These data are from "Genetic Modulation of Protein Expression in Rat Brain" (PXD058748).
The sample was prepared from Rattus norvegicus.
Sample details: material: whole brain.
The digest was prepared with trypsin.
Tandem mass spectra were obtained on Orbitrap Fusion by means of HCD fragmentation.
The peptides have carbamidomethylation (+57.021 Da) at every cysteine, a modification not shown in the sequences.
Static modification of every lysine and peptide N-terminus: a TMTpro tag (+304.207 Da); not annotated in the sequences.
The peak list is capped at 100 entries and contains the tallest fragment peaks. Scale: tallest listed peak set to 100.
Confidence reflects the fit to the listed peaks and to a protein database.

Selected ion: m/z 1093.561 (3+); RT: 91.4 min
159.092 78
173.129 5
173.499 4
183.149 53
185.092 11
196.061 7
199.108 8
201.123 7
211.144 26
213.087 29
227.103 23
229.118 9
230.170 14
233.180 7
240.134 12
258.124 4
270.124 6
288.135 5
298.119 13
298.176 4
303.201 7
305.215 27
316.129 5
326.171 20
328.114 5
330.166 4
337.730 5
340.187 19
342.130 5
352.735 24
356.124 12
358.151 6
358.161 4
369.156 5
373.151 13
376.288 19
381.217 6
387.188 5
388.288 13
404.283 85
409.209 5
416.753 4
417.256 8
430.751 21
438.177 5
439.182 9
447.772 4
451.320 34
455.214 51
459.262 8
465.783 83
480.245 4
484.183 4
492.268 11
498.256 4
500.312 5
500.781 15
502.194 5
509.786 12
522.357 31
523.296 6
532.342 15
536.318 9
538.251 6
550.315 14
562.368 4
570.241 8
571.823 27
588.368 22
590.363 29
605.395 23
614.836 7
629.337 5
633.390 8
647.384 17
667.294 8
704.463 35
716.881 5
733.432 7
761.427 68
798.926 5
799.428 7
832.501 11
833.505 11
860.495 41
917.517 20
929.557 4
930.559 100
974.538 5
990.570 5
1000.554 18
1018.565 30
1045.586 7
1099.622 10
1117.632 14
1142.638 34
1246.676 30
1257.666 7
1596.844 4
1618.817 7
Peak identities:
- y1, 451.320
- y2, 522.357
- b1, 404.283
- b2, 590.363
- b3, 647.384
- b4, 761.427
- b5, 860.495
- b6, 917.517
- b7, 1018.565
- b8, 1117.632
- b9, 1246.676
- b12, 1618.817
- y3-CH4SO, 605.395
- y4-CH4SO, 704.463
- y5-CH4SO, 833.505
- y6-CH4SO, 930.559
- y7-CH4SO, 1045.586
- y8-CH4SO, 1142.638
- y9-CH4SO, 1257.666
- y12-CH4SO, 1596.844
- b7-H2O, 1000.554
- b8-H2O, 1099.622
- a1, 376.288
- a2, 562.368
- a4, 733.432
- a5, 832.501
- a7, 990.570
- internal-DPI, 326.171
- internal-DPD, 328.114
- internal-TVE, 330.166
- internal-PIE, 340.187
- internal-EDP, 342.130
- internal-WGN, 358.151
- internal-IED, 358.161
- internal-WAD, 373.151
- internal-GTVE, 387.188
- internal-PDPE, 439.182
- internal-DPIE, 455.214
- internal-EWAD, 502.194
- internal-PDPEV, 538.251
- internal-PIEDPD, 667.294
- immonium W, 159.092
- whole tag, 305.215
Best match: VWGNVGTVEWADPIEDPDPEVM(ox)AK, fairly high
Modifications: oxidation on M22
Calculated mass: 3277.6462 Da
Share of listed intensity explained: 59%
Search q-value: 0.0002
Observed mass: 3277.661 Da
Order not shown by the fragments: W10-D12, P13-M22